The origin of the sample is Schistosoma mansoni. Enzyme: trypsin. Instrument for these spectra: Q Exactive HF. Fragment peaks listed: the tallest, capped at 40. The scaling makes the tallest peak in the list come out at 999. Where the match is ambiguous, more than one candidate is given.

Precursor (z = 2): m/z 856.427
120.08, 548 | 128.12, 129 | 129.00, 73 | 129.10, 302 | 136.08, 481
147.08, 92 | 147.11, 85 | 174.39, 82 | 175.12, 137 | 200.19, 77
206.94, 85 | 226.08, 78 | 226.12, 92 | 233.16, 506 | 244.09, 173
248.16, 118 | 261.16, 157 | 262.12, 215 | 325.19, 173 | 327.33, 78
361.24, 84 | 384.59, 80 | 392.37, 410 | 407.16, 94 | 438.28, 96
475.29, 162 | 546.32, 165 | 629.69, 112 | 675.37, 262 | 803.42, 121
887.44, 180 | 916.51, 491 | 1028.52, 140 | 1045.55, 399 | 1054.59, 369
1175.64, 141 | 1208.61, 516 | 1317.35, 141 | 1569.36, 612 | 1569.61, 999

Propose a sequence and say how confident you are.
* IFNEYELQEANLTK (prob. 99%)

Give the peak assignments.
147.11: y1, 248.16: y2, 361.24: y3, 475.29: y4, 546.32: y5, 675.37: y6, 803.42: y7, 916.51: y8, 1045.55: y9, 1208.61: y10, 261.16: b2, 129.10: y1-H2O, 1028.52: y9-NH3, 233.16: a2, 226.08: int. NE-H2O, 244.09: int. NE, 262.12: int. FN, 407.16: int. NEY, 120.08: imm. F, 136.08: imm. Y

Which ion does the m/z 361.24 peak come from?
What appears at m/z 361.24 is y3, namely the last 3 residues (LTK), charge 1+.

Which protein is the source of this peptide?
Tyrosinase_Cu-bd domain-containing protein (A0A5K4F665), residues 290 to 303.

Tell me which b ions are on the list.
b2.